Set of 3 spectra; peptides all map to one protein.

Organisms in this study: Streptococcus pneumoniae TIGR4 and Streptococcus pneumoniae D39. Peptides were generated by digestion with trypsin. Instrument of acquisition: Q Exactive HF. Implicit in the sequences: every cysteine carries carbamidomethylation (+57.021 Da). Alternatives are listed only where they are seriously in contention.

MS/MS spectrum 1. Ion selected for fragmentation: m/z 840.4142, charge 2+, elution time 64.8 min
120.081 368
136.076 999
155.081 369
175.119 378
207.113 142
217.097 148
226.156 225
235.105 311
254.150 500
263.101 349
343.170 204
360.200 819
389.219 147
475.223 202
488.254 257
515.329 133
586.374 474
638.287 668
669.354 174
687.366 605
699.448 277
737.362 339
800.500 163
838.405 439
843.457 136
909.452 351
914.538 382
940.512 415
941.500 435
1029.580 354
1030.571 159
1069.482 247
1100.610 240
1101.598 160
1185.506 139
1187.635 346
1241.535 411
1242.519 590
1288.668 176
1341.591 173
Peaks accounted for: 120.081 = F immonium, 175.119 = y1, 235.105 = a2, 263.101 = b2, 515.329 = y4, 586.374 = y5, 699.448 = y6, 800.500 = y7, 914.538 = y8, 1029.580 = y9, 1100.610 = y10, 1187.635 = y11, 1288.668 = y12
Top hit: FDETSADNTIALNIR (confidence 99%)

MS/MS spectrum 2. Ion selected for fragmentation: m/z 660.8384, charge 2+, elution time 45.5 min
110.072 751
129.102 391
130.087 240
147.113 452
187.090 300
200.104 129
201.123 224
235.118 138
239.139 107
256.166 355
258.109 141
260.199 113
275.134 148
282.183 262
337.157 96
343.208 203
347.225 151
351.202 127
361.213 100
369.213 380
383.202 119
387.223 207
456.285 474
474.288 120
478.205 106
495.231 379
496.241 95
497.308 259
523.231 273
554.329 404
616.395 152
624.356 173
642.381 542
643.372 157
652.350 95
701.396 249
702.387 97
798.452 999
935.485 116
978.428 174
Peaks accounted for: 110.072 = H immonium, 129.102 = y1-H2O, 130.087 = y1-NH3, 147.113 = y1, 200.104 = int AQ, 235.118 = int HP, 258.109 = b3, 351.202 = y7(2+), 495.231 = a5, 497.308 = y5, 523.231 = b5, 554.329 = y6, 701.396 = y7, 798.452 = y8
Top hit: ADAQHPFGPGPVK (confidence 99%)

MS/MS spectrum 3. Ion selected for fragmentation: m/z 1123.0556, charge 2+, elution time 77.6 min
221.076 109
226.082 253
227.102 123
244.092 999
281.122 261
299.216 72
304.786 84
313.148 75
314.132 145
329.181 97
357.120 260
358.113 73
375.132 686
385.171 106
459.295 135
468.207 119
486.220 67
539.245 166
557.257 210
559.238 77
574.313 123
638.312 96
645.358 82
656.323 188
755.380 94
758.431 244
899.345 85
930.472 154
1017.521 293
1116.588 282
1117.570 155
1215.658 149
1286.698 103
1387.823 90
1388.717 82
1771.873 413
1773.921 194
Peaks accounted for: 226.082 = b2-H2O, 227.102 = int PE, 244.092 = b2, 314.132 = int PES, 329.181 = y3-NH3, 357.120 = b3-H2O, 358.113 = b3-NH3, 375.132 = b3, 385.171 = int PESA, 459.295 = y4, 486.220 = int PESAT, 557.257 = int PESATA, 574.313 = y5, 645.358 = y6, 758.431 = y7, 930.472 = y9, 1017.521 = y10, 1116.588 = y11, 1215.658 = y12, 1286.698 = y13, 1771.873 = y18
Top hit: ENMVPESATAVVSGDLADLQAK (confidence 99%)

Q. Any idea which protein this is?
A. Dipeptidase PepV (pepV, A0A0H2ZMN4, Streptococcus pneumoniae).

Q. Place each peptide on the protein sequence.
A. ADAQHPFGPGPVK (36-48), ENMVPESATAVVSGDLADLQAK (217-238), FDETSADNTIALNIR (337-351).

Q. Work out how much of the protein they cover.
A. They cover 11% of the protein, 50 of its 466 residues.